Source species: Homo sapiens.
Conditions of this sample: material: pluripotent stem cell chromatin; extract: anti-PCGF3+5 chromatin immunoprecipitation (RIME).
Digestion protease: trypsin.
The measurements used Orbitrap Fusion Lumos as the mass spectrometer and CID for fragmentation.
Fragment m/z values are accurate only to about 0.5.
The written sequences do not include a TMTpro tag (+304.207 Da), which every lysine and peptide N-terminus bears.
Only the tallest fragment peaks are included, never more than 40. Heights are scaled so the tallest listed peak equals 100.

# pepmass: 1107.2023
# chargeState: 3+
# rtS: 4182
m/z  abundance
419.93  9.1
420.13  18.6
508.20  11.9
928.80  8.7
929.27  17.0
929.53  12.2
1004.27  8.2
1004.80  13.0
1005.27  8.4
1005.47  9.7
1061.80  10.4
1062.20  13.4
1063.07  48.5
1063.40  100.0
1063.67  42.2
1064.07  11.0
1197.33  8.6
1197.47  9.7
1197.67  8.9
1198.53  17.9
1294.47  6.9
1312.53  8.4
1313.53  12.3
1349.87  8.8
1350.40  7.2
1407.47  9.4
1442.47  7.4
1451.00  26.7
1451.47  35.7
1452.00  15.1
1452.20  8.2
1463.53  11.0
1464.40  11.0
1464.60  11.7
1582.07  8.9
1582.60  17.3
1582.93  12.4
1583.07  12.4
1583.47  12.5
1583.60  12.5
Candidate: N(+0.98)GYGFVEFEDSRDADDAVYELNGK [0.25]; NGYGFVEFEDSRDADDAVYELN(+0.98)GK [0.10]
Fragment annotation (best match):
420.13  b1
508.20  y2
929.27  y14(2+)
1004.80  b15(2+)
1062.20  b16(2+)
1197.47  y8
1294.47  y9-H2O
1312.53  y9
1349.87  b21(2+)
1442.47  y23-NH3(2+)
1451.00  y23(2+)
1463.53  b10
1464.40  b10 13C